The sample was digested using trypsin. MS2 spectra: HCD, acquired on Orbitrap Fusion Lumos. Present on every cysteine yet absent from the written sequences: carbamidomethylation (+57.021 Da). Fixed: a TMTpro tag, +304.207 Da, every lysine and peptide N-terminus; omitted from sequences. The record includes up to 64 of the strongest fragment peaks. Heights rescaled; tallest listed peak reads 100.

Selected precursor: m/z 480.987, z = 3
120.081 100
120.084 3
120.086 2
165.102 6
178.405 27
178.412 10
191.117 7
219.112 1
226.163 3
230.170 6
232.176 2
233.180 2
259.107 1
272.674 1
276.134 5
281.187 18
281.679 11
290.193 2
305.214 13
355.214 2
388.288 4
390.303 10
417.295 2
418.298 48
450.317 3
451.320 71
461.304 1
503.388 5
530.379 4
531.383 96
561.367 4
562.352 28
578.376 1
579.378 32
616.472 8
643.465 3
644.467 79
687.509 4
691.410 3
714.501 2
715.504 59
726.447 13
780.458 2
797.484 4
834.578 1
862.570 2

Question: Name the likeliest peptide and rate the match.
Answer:
  LLLAFQK (prob. 0.99)

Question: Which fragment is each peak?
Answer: 120.08 = Imm-F, 191.12 = internal AF-28, 219.11 = internal AF, 226.16 = y1^2, 276.13 = internal FQ, 281.68 = y2-17^2, 290.19 = y2^2, 305.21 = intact tag, 355.21 = y3-17^2, 390.30 = a1, 418.30 = b1, 451.32 = y1, 503.39 = a2, 531.38 = b2, 561.37 = y2-18, 562.35 = y2-17, 579.38 = y2, 616.47 = a3, 644.47 = b3, 687.51 = a4, 715.50 = b4, 726.45 = y3, 780.46 = y4-17, 797.48 = y4, 834.58 = a5, 862.57 = b5